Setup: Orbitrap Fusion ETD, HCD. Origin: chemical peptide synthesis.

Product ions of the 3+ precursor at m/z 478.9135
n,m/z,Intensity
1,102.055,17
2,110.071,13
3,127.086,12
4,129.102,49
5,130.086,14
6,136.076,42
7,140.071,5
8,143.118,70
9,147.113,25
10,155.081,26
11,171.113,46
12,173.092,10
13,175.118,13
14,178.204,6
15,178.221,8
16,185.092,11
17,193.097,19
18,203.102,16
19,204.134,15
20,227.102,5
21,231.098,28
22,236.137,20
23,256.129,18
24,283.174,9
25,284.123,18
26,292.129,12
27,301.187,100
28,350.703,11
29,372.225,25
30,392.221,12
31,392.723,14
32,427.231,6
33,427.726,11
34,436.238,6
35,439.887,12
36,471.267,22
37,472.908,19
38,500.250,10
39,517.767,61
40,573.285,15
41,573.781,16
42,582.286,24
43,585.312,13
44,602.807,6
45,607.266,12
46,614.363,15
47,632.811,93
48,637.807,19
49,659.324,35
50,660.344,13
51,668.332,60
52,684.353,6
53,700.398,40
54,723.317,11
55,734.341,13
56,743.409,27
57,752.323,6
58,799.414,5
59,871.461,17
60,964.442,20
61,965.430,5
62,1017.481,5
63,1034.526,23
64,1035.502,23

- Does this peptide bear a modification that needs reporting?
  Negative.

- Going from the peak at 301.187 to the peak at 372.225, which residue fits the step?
  The peaks are 71.038 apart, matching alanine (A) with residue mass 71.037.

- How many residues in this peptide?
  Length: 13 residues.

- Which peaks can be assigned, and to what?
  m/z 147.113: y1+
m/z 204.134: y2+
m/z 301.187: y3+
m/z 372.225: y4+
m/z 614.363: y6+
m/z 743.409: y7+
m/z 871.461: y8+
m/z 436.238: y8++
m/z 1034.526: y9+
m/z 517.767: y9++
m/z 582.286: y10++
m/z 632.811: y11++
m/z 668.332: y12++
m/z 171.113: b2+
m/z 129.102: y1-H2O+
m/z 130.086: y1-NH3+
m/z 283.174: y3-H2O+
m/z 427.231: y8-H2O++
m/z 427.726: y8-NH3++
m/z 573.285: y10-H2O++
m/z 573.781: y10-NH3++
m/z 659.324: y12-H2O++
m/z 143.118: a2+
m/z 472.908: p-H2O+++
m/z 127.086: internal PG-CO
m/z 155.081: internal PG
m/z 173.092: internal AT
m/z 203.102: internal TE-CO
m/z 231.098: internal TE
m/z 292.129: internal YQ
m/z 500.250: internal QENK
m/z 102.055: imm. E
m/z 136.076: imm. Y

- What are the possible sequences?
  VATEYQENKAPGK [confident]

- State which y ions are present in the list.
  y1, y2, y3, y4, y6, y7, y8, y9, y10, y11 and y12.